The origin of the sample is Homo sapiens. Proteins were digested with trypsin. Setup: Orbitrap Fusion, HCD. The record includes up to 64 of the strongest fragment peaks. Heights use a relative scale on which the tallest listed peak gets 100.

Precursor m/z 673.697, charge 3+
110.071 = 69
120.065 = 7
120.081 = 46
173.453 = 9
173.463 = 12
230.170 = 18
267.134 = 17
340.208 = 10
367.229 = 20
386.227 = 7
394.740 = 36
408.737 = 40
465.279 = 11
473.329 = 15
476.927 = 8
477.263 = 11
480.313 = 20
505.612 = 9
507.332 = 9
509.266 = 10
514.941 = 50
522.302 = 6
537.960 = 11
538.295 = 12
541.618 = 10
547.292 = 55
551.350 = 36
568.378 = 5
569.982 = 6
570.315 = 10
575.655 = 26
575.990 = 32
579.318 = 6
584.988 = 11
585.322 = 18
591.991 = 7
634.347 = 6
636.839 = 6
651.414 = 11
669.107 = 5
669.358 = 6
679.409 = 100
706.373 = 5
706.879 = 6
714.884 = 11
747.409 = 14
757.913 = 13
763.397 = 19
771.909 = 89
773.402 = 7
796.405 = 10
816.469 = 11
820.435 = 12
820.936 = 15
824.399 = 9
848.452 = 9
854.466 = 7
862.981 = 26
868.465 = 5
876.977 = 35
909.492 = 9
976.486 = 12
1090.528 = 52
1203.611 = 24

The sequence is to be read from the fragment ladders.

The precursor sits at m/z 673.697 with charge 3+, so the neutral mass is 2018.069 Da.

y series, read from the C-terminus, starting from water plus a proton (19.018):
y1 120.065: +101.047 = T
y2 267.134: +147.069 = F
y? 747.409: +480.275 = a gap of unknown composition
y? 976.486: +229.077 = a gap (could be D + N, in either order)
y? 1090.528: +114.042 = N
y? 1203.611: +113.083 = L/I
Difference between MH+ and the last y ion: 815.47 = a gap of unknown composition

b ions in order from the N-terminus, measured from a proton (1.007):
b1 367.229: +366.222 = H with the terminal +229.16
b2 480.313: +113.084 = L/I
b3 551.350: +71.037 = A
b4 679.409: +128.059 = Q
b5 816.469: +137.060 = H

So far the sequence reads [TMT6plex]-HLAQHLN<gap 229.077><gap 480.275>FT, with masses in place of the unread parts. I and L are not distinguished.

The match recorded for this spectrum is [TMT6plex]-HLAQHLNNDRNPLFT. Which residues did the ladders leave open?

- ND: calculated 229.070, observed 229.077
- RNPL: calculated 480.281, observed 480.275
Total: 2018.065 Da calculated, 2018.069 Da from the precursor.

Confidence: 99%
Fragment ions: 110.071 -> Imm-H, 120.065 -> y1, 120.081 -> Imm-F, 230.170 -> whole tag, 267.134 -> y2, 340.208 -> b4^2+, 367.229 -> b1, 408.737 -> b5^2+, 465.279 -> b6^2+, 480.313 -> b2, 522.302 -> b7^2+, 551.350 -> b3, 570.315 -> b8-18^2+, 579.318 -> b8^2+, 636.839 -> b9^2+, 651.414 -> a4, 679.409 -> b4, 706.373 -> b10-17^2+, 706.879 -> b10-17^2+ iso1, 714.884 -> b10^2+, 747.409 -> y6, 763.397 -> b11-17^2+, 771.909 -> b11^2+, 816.469 -> b5, 820.435 -> b12^2+, 820.936 -> b12^2+ iso1, 868.465 -> b13-17^2+, 876.977 -> b13^2+, 976.486 -> y8, 1090.528 -> y9, 1203.611 -> y10